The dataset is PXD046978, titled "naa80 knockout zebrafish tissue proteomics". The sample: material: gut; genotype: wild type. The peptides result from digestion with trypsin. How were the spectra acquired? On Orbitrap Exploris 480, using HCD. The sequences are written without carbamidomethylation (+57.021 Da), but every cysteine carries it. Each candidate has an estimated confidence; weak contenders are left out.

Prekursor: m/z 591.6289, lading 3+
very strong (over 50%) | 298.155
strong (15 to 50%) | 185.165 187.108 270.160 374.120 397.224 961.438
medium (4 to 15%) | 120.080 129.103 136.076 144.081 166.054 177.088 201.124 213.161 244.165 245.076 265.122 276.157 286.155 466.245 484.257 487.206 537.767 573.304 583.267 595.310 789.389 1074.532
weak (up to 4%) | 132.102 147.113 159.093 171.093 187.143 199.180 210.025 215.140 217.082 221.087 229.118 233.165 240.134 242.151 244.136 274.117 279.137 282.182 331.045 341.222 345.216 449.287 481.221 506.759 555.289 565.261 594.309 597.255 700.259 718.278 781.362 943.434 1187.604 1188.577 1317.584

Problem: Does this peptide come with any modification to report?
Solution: Nope.

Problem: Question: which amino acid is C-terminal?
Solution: It is lysine (K).

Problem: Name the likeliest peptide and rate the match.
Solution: VIDEELLGDGHSYTPK [99%]

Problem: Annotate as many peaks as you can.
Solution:
| m/z | ion |
|---|---|
| 298.155 | y5++ |
| 185.165 | a2 |
| 374.120 | internal DEE |
| 961.438 | y9 |
| 213.161 | b2 |
| 1074.532 | y10 |
| 245.076 | internal DE |
| 244.165 | y2 |
| 201.124 | internal ID-CO |
| 129.103 | y1-H2O |
| 136.076 | immonium Y |
| 789.389 | y7 |
| 487.206 | internal IDEE |
| 537.767 | y10++ |
| 595.310 | y5 |
| 217.082 | internal DE-CO |
| 229.118 | internal ID |
| 147.113 | y1 |
| 594.309 | y11++ |
| 1187.604 | y11 |
| 943.434 | y9-H2O |
| 481.221 | y9++ |
| 345.216 | y3 |

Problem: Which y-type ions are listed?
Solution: y1, y2, y3, y5, y7, y9, y10 and y11.

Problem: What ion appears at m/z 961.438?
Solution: The annotation at m/z 961.438 is y9, which stands for the last 9 residues (GDGHSYTPK), charge 1+.

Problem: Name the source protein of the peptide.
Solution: Proteasome subunit beta (psmb4, A8E7N8), residues 108 to 123.